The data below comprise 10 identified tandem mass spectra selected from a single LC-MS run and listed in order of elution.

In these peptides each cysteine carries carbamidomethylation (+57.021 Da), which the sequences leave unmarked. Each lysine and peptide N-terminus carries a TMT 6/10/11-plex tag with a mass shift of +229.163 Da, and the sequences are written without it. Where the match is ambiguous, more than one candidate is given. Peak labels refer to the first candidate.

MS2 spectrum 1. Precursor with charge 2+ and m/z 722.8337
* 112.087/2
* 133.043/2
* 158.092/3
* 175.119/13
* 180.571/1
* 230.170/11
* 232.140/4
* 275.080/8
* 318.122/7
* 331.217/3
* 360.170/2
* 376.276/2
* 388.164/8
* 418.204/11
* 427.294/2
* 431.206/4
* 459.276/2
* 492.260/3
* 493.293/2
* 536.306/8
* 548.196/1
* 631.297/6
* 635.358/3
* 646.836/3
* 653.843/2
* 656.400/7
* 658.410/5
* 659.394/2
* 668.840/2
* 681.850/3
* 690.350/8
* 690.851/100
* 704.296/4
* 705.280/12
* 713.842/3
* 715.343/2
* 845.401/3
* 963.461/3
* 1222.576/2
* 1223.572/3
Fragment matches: 175.119 y(1); 232.140 y(2); 418.204 y(4); 492.260 b(2); 158.092 y(1)-NH3; 963.461 b(7)-CH4SO; 112.087 imm. R-NH3; 230.170 whole tag
Interpretation: FDAM[Oxidation]TTDGEGR
Confidence: 90%
Calculated mass: 1443.6503 Da; Backbone bonds with an ion: 4 of 10; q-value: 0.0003; Taxon: Oceanidesulfovibrio marinus; Order not fixed by the main ion series: F1-D2, A3-D7, G8-E9

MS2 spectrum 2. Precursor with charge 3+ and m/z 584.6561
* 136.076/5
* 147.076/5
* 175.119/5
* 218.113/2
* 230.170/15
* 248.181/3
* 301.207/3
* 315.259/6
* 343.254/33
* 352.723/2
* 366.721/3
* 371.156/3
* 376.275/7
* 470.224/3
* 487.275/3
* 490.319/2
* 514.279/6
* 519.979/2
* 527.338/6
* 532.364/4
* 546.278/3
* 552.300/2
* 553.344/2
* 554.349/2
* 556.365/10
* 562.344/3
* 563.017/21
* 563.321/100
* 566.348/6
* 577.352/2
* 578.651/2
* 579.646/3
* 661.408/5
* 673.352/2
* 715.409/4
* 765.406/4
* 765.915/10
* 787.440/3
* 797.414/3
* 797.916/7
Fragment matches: 376.275 y(1); 532.364 y(3); 661.408 y(4); 301.207 b(1); 366.721 b(4) 2+; 546.278 b(7) 2+; 715.409 b(4)-NH3; 563.321 p-CH4SO 3+; 578.651 p-H2O 3+; 230.170 whole tag
Interpretation: AFQRPM[Oxidation]DEGVK
Confidence: 90%
Calculated mass: 1750.9442 Da; Backbone bonds with an ion: 5 of 10; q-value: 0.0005; Order not fixed by the main ion series: F2-R4, P5-D7, G9-V10

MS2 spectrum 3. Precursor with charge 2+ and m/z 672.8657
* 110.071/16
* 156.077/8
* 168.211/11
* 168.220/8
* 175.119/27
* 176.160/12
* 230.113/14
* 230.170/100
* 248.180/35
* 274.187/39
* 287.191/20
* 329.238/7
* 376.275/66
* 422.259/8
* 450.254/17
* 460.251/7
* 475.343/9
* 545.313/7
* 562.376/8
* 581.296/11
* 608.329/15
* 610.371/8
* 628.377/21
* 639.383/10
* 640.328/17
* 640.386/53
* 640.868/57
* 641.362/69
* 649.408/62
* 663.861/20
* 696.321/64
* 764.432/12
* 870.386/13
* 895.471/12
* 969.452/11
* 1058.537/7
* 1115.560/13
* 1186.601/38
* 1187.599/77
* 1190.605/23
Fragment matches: 376.275 y(1); 475.343 y(2); 562.376 y(3); 649.408 y(4); 764.432 y(5); 895.471 y(6); 1058.537 y(7); 287.191 b(1); 450.254 b(2); 581.296 b(3); 696.321 b(4); 870.386 b(6); 969.452 b(7); 422.259 a(2); 663.861 p-H2O 2+; 230.170 whole tag
Interpretation: GYMDSSVK
Confidence: 99%
Calculated mass: 1343.7161 Da; Backbone bonds with an ion: 7 of 7; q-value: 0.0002; Order not fixed by the main ion series: none

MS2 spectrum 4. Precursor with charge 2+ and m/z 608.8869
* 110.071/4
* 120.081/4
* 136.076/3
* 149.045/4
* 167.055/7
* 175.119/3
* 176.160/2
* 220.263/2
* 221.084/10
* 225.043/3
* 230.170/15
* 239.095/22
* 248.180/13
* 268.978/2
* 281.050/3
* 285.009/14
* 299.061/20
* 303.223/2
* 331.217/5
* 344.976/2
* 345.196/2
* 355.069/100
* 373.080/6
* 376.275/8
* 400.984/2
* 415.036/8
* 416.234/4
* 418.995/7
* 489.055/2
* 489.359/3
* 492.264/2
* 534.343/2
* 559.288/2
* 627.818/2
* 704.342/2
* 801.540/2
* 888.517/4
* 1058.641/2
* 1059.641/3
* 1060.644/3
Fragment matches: 376.275 y(1); 489.359 y(2); 801.540 y(5); 416.234 b(2); 230.170 whole tag
Interpretation: ADQALLK
Confidence: 90%
Calculated mass: 1215.7593 Da; Backbone bonds with an ion: 3 of 6; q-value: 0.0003; Taxon: Oceanidesulfovibrio marinus; Order not fixed by the main ion series: A1-D2, Q3-L5

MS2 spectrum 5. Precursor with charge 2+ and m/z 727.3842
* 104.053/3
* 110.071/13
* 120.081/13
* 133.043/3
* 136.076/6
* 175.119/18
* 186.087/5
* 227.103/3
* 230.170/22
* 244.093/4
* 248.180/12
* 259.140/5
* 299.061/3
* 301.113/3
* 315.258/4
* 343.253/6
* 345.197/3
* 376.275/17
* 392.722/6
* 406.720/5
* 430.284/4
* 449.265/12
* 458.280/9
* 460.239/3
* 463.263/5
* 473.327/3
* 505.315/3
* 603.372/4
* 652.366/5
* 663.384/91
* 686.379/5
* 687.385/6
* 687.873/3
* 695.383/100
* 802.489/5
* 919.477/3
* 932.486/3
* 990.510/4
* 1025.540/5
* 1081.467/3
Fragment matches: 175.119 y(1); 343.253 b(1); 458.280 b(2); 259.140 y(2)-NH3; 932.486 y(8)-CH4SO; 315.258 a(1); 430.284 a(2); 695.383 p-CH4SO 2+; 104.053 imm. M; 230.170 whole tag
Interpretation: LDM[Oxidation]ELLAM[Oxidation]TR
Confidence: 90%
Calculated mass: 1452.7519 Da; Backbone bonds with an ion: 3 of 9; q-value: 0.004; Taxon: Oceanidesulfovibrio marinus; Order not fixed by the main ion series: M3-T9

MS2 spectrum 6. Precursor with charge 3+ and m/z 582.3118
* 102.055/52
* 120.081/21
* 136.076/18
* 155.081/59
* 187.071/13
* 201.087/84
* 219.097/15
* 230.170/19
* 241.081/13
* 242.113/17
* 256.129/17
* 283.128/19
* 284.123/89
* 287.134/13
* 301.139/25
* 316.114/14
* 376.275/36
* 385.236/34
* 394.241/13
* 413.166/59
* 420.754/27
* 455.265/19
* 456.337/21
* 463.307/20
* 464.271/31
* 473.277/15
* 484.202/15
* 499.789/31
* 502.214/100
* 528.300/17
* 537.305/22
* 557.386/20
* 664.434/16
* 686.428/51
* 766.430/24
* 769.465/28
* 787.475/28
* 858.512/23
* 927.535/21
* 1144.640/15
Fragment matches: 219.097 y(2); 502.214 y(5); 456.337 b(2); 557.386 b(3); 686.428 b(4); 787.475 b(5); 858.512 b(6); 1144.640 b(10); 201.087 y(2)-H2O; 484.202 y(5)-H2O; 769.465 b(5)-H2O; 927.535 b(7)-H2O; 284.123 PGE internal; 287.134 ASAG internal; 316.114 GEE internal; 413.166 PGEE internal; 102.055 imm. E; 230.170 whole tag
Interpretation: LLTETASAGAVPGEEA
Confidence: 99%
Calculated mass: 1743.9093 Da; Backbone bonds with an ion: 8 of 15; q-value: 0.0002; Taxon: Oceanidesulfovibrio marinus; Order not fixed by the main ion series: L1-L2, S7-A10, P12-E14, E15-A16

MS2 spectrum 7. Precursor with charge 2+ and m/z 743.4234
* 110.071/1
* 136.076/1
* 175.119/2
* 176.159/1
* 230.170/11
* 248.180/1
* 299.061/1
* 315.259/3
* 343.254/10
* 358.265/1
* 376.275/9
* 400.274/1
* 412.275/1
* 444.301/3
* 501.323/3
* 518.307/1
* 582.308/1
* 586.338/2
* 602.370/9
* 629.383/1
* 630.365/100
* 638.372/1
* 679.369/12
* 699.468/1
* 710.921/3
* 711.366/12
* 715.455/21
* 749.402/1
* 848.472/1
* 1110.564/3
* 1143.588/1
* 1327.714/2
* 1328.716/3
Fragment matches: 376.275 y(1); 638.372 y(3); 1143.588 y(8); 343.254 b(1); 400.274 b(2); 586.338 b(4); 749.402 b(5); 848.472 b(6); 1110.564 b(8); 358.265 y(1)-H2O; 315.259 a(1); 136.076 imm. Y; 230.170 whole tag
Interpretation: LGGEYVFDK
Confidence: 90%
Calculated mass: 1484.8281 Da; Backbone bonds with an ion: 6 of 8; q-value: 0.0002; Order not fixed by the main ion series: G3-E4, F7-D8

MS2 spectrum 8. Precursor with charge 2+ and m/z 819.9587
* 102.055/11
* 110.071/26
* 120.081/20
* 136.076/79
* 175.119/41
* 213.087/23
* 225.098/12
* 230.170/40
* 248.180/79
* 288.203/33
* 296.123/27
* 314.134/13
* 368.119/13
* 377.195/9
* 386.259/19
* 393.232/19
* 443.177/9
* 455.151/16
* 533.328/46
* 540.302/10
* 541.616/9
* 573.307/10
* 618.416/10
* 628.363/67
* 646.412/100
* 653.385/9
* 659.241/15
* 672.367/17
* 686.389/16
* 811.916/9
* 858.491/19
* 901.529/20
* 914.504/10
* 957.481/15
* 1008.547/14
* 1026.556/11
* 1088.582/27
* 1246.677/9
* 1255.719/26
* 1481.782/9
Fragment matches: 175.119 y(1); 288.203 y(2); 1246.677 y(12); 393.232 b(1); 540.302 b(2); 653.385 b(3); 102.055 imm. E; 120.081 imm. F; 136.076 imm. Y; 230.170 whole tag
Interpretation: YFLAEEGGALALR
Confidence: 90%
Calculated mass: 1637.8980 Da; Backbone bonds with an ion: 5 of 12; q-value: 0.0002; Taxon: Oceanidesulfovibrio marinus; Order not fixed by the main ion series: A4-A11

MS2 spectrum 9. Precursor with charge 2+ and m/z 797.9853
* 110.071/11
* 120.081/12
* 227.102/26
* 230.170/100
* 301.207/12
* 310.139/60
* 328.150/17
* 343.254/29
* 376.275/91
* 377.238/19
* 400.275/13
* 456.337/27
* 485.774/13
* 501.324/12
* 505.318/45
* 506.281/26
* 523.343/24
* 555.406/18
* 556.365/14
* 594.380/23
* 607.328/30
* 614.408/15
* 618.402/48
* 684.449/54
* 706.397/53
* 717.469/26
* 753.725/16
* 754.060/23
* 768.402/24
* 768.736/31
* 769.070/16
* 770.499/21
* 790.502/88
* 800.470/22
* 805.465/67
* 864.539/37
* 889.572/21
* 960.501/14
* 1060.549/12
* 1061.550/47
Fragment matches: 376.275 y(1); 523.343 y(2); 594.380 y(3); 790.502 y(5); 889.572 y(6); 377.238 b(1); 506.281 b(2); 607.328 b(3); 706.397 b(4); 805.465 b(5); 120.081 imm. F; 230.170 whole tag
Interpretation: FETVVPVAFK
Confidence: 99%
Calculated mass: 1593.9536 Da; Backbone bonds with an ion: 8 of 9; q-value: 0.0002; Taxon: Oceanidesulfovibrio marinus; Order not fixed by the main ion series: P6-V7

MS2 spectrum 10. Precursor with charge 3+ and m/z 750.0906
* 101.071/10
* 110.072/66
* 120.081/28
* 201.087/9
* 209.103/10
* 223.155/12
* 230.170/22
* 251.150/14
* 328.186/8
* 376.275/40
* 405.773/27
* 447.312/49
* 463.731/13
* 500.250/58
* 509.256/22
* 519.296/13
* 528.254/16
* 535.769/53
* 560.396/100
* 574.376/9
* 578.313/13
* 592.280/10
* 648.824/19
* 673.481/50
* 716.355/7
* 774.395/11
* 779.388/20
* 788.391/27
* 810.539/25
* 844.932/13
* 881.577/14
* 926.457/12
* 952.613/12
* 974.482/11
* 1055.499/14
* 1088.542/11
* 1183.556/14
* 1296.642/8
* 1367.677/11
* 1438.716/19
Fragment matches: 376.275 y(1); 447.312 y(2); 560.396 y(3); 673.481 y(4); 810.539 y(5); 405.773 y(5) 2+; 881.577 y(6); 952.613 y(7); 578.313 b(3); 779.388 b(5); 926.457 b(6); 1055.499 b(7); 1183.556 b(8); 1296.642 b(9); 1367.677 b(10); 1438.716 b(11); 788.391 b(12) 2+; 844.932 b(13) 2+; 209.103 AH internal; 223.155 HI-CO internal; 251.150 HI internal; 101.071 imm. Q; 110.072 imm. H; 120.081 imm. F; 230.170 whole tag
Interpretation: NYASNFEQLAAHIIAK
Confidence: 99%
Calculated mass: 2247.2417 Da; Backbone bonds with an ion: 12 of 15; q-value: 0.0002; Order not fixed by the main ion series: N1-A3, S4-N5

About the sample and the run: In terms of species, the sample is from Oceanidesulfovibrio marinus. Digestion enzyme: trypsin. Data were collected with HCD fragmentation on Q Exactive Plus.